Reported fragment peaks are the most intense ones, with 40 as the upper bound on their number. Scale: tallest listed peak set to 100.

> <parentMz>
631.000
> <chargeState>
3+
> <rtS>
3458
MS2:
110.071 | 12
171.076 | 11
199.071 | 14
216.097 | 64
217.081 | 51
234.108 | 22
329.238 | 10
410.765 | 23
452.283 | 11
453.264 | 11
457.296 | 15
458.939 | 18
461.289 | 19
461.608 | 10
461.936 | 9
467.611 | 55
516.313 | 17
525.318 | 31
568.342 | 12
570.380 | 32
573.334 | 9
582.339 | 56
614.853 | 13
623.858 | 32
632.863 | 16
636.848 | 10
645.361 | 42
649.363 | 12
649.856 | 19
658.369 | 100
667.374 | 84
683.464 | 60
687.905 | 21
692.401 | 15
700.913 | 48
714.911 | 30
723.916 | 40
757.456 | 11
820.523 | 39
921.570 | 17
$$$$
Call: (+229.16)-VQLLHTQNTS(+79.97)LINT
Probability: 75%
Also possible: (+229.16)-VQLLHTQNT(+79.97)SLINT (25%)
The site of the modification is ambiguous.
Neutral mass: 1889.978 Da
Interpreted peaks under the best match:
110.071 H immonium
216.097 y2-18
217.081 y2-17
234.108 y2
329.238 b1
410.765 b5(2+)
452.283 b6-18(2+)
457.296 b2
461.289 b6(2+)
516.313 b7-18(2+)
525.318 b7(2+)
570.380 b3
573.334 b8-18(2+)
582.339 b8(2+)
623.858 b9-18(2+)
632.863 b9(2+)
667.374 b10-98(2+)
683.464 b4
723.916 b11-98(2+)
820.523 b5
921.570 b6

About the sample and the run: Sampled organism(s): Mus musculus. Proteolysis: trypsin. The instrument in this experiment was Orbitrap Fusion Lumos.